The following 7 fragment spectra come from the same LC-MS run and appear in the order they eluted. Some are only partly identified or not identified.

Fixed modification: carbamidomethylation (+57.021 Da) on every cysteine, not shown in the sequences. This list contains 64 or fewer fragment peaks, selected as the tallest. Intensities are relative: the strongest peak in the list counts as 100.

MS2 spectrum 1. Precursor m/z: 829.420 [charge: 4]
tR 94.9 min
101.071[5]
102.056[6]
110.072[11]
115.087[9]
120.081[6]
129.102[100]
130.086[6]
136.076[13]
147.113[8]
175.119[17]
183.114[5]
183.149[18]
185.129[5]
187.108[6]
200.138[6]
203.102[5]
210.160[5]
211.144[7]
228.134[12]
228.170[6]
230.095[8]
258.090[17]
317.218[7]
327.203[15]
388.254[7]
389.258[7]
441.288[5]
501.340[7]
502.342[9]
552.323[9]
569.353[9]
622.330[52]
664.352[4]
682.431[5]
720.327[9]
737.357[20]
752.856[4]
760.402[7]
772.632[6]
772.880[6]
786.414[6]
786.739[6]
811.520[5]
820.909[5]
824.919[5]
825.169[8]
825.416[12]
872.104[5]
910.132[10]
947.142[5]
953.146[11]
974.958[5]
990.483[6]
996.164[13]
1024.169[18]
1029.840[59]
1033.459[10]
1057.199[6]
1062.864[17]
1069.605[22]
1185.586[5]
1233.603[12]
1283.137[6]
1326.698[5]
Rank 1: KVTEENKELANELRRPPLCYHN[Deamidated]GVQYR (confidence 90%)
Modified residues: deamidation on N22 | Share of listed intensity explained: 42% | Cleavages seen: 10 of 26 | Order taken from the database: K7-R15, P16-H21, G23-Y26
Interpreted peaks: imm. Q = 101.071, imm. E = 102.056, imm. H = 110.072, imm. Y = 136.076, y1 = 175.119, b2-H2O = 210.160, b2-NH3 = 211.144, b2 = 228.170, y5 = 622.330, y6-NH3 = 720.327, y6 = 737.357, y12++ = 752.856, y25++++ = 772.632, y25++++ isotope = 772.880, precursor-H2O++++ = 824.919, precursor-NH3++++ = 825.169, precursor-NH3++++ isotope = 825.416, y21+++ = 872.104, y22+++ = 910.132, y23+++ = 953.146, y24+++ = 996.164, y25+++ = 1029.840, y26+++ = 1062.864

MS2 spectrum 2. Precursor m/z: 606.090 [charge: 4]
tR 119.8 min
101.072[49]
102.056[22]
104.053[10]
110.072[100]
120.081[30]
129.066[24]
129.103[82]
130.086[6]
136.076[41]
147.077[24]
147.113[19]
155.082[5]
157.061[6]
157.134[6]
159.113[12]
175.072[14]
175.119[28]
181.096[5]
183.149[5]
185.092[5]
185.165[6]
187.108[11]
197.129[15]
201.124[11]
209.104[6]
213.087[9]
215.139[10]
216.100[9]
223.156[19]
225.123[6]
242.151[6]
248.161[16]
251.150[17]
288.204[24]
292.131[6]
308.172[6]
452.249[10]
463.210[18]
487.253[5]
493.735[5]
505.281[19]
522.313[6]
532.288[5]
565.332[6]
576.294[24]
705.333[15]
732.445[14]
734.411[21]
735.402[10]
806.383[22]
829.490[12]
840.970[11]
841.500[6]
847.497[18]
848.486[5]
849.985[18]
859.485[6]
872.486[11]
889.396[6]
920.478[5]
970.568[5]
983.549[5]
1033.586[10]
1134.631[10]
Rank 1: SSQLVAHPPGTVITSVIKTQETK (confidence 90%)
Modified residues: none | Share of listed intensity explained: 48% | Cleavages seen: 8 of 22 | Order taken from the database: Q3-H7, P8-I13, S15-V16, K18-E21
Interpreted peaks: imm. Q = 101.072, imm. E = 102.056, imm. H = 110.072, y1-H2O = 129.103, y1-NH3 = 130.086, a2 = 147.077, y1 = 147.113, b2-H2O = 157.061, b2 = 175.072, y2 = 248.161, internal-VAH = 308.172, internal-PPGTV = 452.249, y4-H2O = 487.253, internal-PPGTVI = 565.332, y6 = 734.411, y7-H2O = 829.490, y16-H2O++ = 840.970, y7 = 847.497, y16++ = 849.985, y9 = 1033.586, y10 = 1134.631

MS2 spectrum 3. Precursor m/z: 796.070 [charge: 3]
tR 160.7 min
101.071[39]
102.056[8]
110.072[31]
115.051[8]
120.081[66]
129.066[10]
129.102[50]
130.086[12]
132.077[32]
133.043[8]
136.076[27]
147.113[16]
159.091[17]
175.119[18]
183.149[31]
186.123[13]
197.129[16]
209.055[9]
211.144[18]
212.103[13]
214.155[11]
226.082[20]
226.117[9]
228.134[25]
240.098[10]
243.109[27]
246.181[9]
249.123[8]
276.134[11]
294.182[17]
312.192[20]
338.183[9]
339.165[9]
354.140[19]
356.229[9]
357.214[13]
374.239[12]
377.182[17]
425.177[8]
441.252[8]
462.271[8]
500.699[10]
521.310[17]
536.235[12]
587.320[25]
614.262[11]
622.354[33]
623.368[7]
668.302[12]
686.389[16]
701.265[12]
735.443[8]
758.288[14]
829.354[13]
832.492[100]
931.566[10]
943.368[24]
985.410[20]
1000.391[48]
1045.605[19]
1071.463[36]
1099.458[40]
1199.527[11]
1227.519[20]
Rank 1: NQPRGDCDGVQINVPITFQVK as its M+1 isotope (confidence 90%)
Modified residues: only the fixed ones | Share of listed intensity explained: 72% | Cleavages seen: 14 of 20 | Order taken from the database: N1-Q2, P3-D8
Interpreted peaks: imm. Q = 101.071, imm. F = 120.081, y1-H2O = 129.102, y1-NH3 = 130.086, imm. C(cam) = 133.043, y1 = 147.113, internal-PI-CO = 183.149, internal-VP = 197.129, internal-PI = 211.144, b2-NH3 = 226.082, internal-QP = 226.117, internal-VQ = 228.134, b2 = 243.109, y2 = 246.181, internal-TF = 249.123, internal-FQ = 276.134, internal-PIT-H2O = 294.182, internal-PIT = 312.192, y3-H2O = 356.229, y3-NH3 = 357.214, y3 = 374.239, internal-TFQ = 377.182, b9++ = 500.699, y4 = 521.310, internal-PITFQ = 587.320, b11++ = 614.262, y5 = 622.354, internal-PITFQV = 686.389, internal-PRGDCD = 701.265, y6 = 735.443, y7 = 832.492, y8 = 931.566, b8 = 943.368, b9 = 1000.391, y9 = 1045.605, a10 = 1071.463, b10 = 1099.458, a11 = 1199.527, b11 = 1227.519

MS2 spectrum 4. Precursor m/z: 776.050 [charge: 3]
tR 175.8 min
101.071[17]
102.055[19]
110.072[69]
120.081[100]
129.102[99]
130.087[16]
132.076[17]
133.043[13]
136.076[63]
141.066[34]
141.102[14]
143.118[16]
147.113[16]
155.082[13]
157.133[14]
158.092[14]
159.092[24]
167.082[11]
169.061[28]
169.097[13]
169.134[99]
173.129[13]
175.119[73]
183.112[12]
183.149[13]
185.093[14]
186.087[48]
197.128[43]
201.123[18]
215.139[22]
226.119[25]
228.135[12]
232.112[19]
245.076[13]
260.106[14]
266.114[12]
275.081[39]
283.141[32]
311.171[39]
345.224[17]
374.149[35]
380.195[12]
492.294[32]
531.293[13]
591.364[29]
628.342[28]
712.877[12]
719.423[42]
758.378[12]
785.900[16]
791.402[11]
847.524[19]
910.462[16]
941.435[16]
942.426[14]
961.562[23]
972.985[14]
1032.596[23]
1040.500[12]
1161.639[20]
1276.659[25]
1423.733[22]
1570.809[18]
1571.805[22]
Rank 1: ANPVN[Deamidated]CVFFDEANKQVFAVR (confidence 90%); alternatively ANPVNCVFFDEANKQVFAVR as its M+1 isotope (confidence 5%)
Modified residues: deamidation on N5 | Share of listed intensity explained: 43% | Cleavages seen: 15 of 19 | Order taken from the database: A1-N2, N5-V7, A18-V19
Interpreted peaks (top candidate): imm. Q = 101.071, imm. E = 102.055, imm. F = 120.081, imm. C(cam) = 133.043, a2 = 158.092, b2-NH3 = 169.061, y1 = 175.119, b2 = 186.087, b3-NH3 = 266.114, b3 = 283.141, internal-NPV = 311.171, y3 = 345.224, y4 = 492.294, y5 = 591.364, y6 = 719.423, y13++ = 785.900, y7 = 847.524, y8 = 961.562, y16++ = 972.985, y9 = 1032.596, y10 = 1161.639, y11 = 1276.659, y12 = 1423.733, y13 = 1570.809, y13 isotope = 1571.805

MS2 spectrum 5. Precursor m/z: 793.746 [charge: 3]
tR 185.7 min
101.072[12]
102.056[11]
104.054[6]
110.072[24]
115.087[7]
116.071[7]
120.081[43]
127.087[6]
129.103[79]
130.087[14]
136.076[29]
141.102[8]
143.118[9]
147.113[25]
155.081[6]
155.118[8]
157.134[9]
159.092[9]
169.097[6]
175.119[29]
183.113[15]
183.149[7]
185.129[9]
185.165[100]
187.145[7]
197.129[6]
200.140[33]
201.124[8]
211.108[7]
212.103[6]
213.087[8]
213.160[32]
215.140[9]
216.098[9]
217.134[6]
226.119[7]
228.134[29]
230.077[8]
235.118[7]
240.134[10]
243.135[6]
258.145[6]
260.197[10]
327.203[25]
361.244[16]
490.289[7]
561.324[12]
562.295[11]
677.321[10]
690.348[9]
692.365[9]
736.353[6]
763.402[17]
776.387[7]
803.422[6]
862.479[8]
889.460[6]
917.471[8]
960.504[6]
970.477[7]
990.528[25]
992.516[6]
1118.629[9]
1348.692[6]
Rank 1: VINLNDNTFTEKGAVAMAETLK (confidence 99%)
Modified residues: none | Share of listed intensity explained: 62% | Cleavages seen: 12 of 21 | Order taken from the database: V1-I2, N5-E11, G13-V15
Interpreted peaks: imm. E = 102.056, imm. M = 104.054, imm. F = 120.081, y1-H2O = 129.103, y1-NH3 = 130.087, y1 = 147.113, a2 = 185.165, internal-TL-CO = 187.145, internal-TL-H2O = 197.129, internal-IN-CO = 200.140, b2 = 213.160, internal-TL = 215.140, internal-NT = 216.098, internal-IN = 228.134, internal-ND = 230.077, internal-EK-H2O = 240.134, internal-EK = 258.145, y2 = 260.197, b3 = 327.203, y3 = 361.244, y4 = 490.289, y5 = 561.324, y6 = 692.365, y7 = 763.402, y18++ = 970.477, y10 = 990.528, y11 = 1118.629

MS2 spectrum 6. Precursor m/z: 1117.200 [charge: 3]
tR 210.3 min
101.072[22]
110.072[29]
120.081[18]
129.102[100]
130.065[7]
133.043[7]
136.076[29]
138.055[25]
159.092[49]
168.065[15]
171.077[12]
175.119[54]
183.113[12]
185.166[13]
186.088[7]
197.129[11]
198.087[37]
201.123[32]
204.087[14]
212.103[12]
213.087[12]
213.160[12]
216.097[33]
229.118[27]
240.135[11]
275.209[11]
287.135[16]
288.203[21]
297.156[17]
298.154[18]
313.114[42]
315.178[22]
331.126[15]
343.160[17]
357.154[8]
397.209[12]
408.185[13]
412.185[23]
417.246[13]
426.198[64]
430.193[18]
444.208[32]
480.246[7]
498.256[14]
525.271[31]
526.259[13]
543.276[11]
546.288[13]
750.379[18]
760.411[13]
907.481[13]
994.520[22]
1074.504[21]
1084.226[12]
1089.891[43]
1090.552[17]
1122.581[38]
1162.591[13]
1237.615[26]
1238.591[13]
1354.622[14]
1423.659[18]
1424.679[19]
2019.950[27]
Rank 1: LDNTVVGQ[Deamidated]TSWKPCGPNAWDQSFTLELER (confidence 75%); alternatively LDNTVVGQTSWKPCGPN[Deamidated]AWDQSFTLELER (confidence 15%)
Same sequence; the site is what is uncertain.
Interpreted peaks (top candidate): imm. Q = 101.072, imm. F = 120.081, imm. C(cam) = 133.043, imm. W = 159.092, y1 = 175.119, internal-NA = 186.088, internal-NT-H2O = 198.087, a2 = 201.123, internal-PN = 212.103, internal-NT = 216.097, b2 = 229.118, y2-NH3 = 287.135, internal-DNT-H2O = 313.114, internal-DNT = 331.126, b3 = 343.160, y3 = 417.246, b4-H2O = 426.198, internal-DNTV = 430.193, b4 = 444.208, b5-H2O = 525.271, b5-NH3 = 526.259, b5 = 543.276, y4 = 546.288, y6 = 760.411, y7 = 907.481, y8 = 994.520, y18++ = 1074.504, y9 = 1122.581, y10 = 1237.615, y23++ = 1354.622, y17 = 2019.950

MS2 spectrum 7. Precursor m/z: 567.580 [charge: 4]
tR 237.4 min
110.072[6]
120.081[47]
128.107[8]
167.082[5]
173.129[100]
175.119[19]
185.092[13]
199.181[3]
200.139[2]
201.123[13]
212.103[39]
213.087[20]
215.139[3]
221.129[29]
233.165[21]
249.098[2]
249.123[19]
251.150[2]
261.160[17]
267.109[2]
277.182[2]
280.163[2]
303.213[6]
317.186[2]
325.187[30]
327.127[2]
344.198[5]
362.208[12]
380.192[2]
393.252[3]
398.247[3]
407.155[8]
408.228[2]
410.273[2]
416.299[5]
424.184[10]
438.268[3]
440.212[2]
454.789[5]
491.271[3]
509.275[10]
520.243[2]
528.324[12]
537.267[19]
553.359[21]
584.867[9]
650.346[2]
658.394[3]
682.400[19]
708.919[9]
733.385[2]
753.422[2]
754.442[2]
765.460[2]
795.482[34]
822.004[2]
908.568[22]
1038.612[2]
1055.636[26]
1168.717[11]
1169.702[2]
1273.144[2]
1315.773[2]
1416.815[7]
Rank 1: SLPDPNLITFLFLLEHLKR as its M+1 isotope (confidence 90%)
Modified residues: none | Share of listed intensity explained: 94% | Cleavages seen: 14 of 18 | Order taken from the database: S1-L2, P3-N6
Interpreted peaks: imm. H = 110.072, imm. F = 120.081, a2 = 173.129, y1 = 175.119, internal-PD-CO = 185.092, y3-NH3++ = 200.139, b2 = 201.123, internal-PN = 212.103, internal-PD = 213.087, internal-IT = 215.139, internal-TF-CO = 221.129, internal-FL-CO = 233.165, internal-EH-H2O = 249.098, internal-TF = 249.123, internal-HL = 251.150, internal-FL = 261.160, internal-EH = 267.109, y4++ = 277.182, b3-H2O = 280.163, y2 = 303.213, internal-PNL = 325.187, internal-DPN = 327.127, internal-ITF-H2O = 344.198, internal-ITF = 362.208, internal-LEH = 380.192, y6++ = 398.247, internal-FLF = 408.228, y3 = 416.299, internal-PDPN = 424.184, internal-PNLI = 438.268, internal-DPNL = 440.212, y7++ = 454.789, internal-TFLF = 509.275, y8++ = 528.324, internal-PDPNL = 537.267, y4 = 553.359, y9++ = 584.867, internal-PDPNLI = 650.346, y10++ = 658.394, y5 = 682.400, y11++ = 708.919, y12++ = 765.460, y6 = 795.482, y13++ = 822.004, y7 = 908.568, y8-NH3 = 1038.612, y8 = 1055.636, y9 = 1168.717, y10 = 1315.773, y11 = 1416.815

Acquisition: The biological source of the sample is Homo sapiens. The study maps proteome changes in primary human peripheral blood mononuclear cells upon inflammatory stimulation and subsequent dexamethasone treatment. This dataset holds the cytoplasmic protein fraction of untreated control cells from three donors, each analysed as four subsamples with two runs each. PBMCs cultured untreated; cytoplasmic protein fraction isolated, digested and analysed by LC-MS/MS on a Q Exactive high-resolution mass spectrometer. Recorded for this sample: material: peripheral blood mononuclear cells; treatment: untreated control; extract: cytoplasmic proteins; method: LC-MS/MS, Q Exactive. Digestion protease: trypsin. The experiment used HCD for fragmentation.